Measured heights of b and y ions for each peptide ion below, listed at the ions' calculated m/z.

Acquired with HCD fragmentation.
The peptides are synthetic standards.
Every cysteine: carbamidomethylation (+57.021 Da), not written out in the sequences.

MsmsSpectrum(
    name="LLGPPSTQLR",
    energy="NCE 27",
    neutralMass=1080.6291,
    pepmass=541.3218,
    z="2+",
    mz_array=[175.119,227.175,284.197,288.203,351.201,399.727,416.262,428.238,484.780,517.309,604.341,701.394,798.447,855.468,968.552],
    intensity_array=[2,23,8,1,7,85,1,46,9,3,7,67,16,100,5],
    annotation=["y1","b2","b3","y2","y6++","y7++","y3","y8++","y9++","y4","y5","y6","y7","y8","y9"]
)

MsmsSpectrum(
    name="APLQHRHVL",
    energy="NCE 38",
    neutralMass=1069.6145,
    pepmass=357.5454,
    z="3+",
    mz_array=[132.102,169.097,231.170,331.198,368.229,395.228,451.770,524.330,661.389,789.448,902.532],
    intensity_array=[23,14,18,18,25,14,8,42,100,69,31],
    annotation=["y1","b2","y2","y5++","y3","y6++","y7++","y4","y5","y6","y7"]
)

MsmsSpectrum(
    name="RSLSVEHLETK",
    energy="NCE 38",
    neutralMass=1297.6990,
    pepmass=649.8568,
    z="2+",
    mz_array=[147.113,248.160,377.203,405.217,461.759,490.287,526.280,543.325,576.804,627.346,672.367,809.426,922.510,1051.553],
    intensity_array=[24,37,8,97,22,7,35,11,5,8,100,38,10,13],
    annotation=["y1","y2","y3","b7++","b8++","y4","b9++","b5","b10++","y5","b6","b7","b8","b9"]
)

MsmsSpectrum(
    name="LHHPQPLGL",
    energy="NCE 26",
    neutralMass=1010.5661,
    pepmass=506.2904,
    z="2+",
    mz_array=[132.102,189.123,251.150,302.207,307.164,355.690,388.209,399.260,412.232,440.743,449.748,527.319,613.320,624.372,710.373,761.430,823.457,880.479,898.489],
    intensity_array=[14,32,11,4,18,50,44,63,65,45,15,2,100,12,3,8,33,21,7],
    annotation=["y1","y2","b2","y3","b5++","b6++","b3","y4","b7++","b8++","y8++","y5","b5","y6","b6","y7","b7","b8","y8"]
)

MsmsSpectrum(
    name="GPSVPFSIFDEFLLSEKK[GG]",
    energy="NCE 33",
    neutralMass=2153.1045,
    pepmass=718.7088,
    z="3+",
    mz_array=[155.081,242.114,261.156,341.182,389.251,518.293,605.325,718.409,785.419,831.493,907.472,978.562,1107.604,1176.557,1222.631,1323.626,1369.700,1569.816],
    intensity_array=[13,35,23,19,22,19,81,100,7,31,57,8,8,18,14,16,29,7],
    annotation=["b2","b3","y1","b4","y2","y3","y4","y5","b8","y6","y14++","y7","y8","b11","y9","b12","y10","y12"]
)

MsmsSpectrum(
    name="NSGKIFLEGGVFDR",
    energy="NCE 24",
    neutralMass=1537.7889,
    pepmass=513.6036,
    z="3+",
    mz_array=[175.119,202.082,219.111,268.645,290.146,297.156,325.666,380.721,390.188,437.214,445.243,446.730,473.753,500.283,502.264,536.283,593.304,640.854,647.351,650.326,669.364,712.880,760.435,779.368,889.478,892.452,1003.521,1039.521,1152.605],
    intensity_array=[8,12,4,7,10,10,7,4,3,72,5,3,1,4,3,13,24,3,21,100,36,25,16,40,8,7,8,6,4],
    annotation=["y1","b2","y3++","y4++","y2","y5++","y6++","b7++","y7++","y3","b8++","y8++","b9++","b5","b10++","y4","y5","y11++","b6","y6","y12++","y13++","b7","y7","b8","y8","b10","y9","y10"]
)

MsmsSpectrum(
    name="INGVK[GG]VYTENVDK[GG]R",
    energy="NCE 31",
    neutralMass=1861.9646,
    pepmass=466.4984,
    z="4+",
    mz_array=[175.119,209.132,228.134,285.156,313.685,316.180,373.201,384.224,417.257,437.723,488.246,532.284,569.778,626.362,631.352,725.430,740.381,745.395,818.426,874.438,875.448,975.485,1138.549],
    intensity_array=[26,3,54,21,5,9,6,9,71,4,16,100,15,11,38,7,12,69,10,37,15,22,9],
    annotation=["y1","y2++","b2","b3","b5++","y4++","y5++","b4","y2","y6++","y7++","y3","y8++","b5","y4","b6","y10++","y5","y12++","y6","y13++","y7","y8"]
)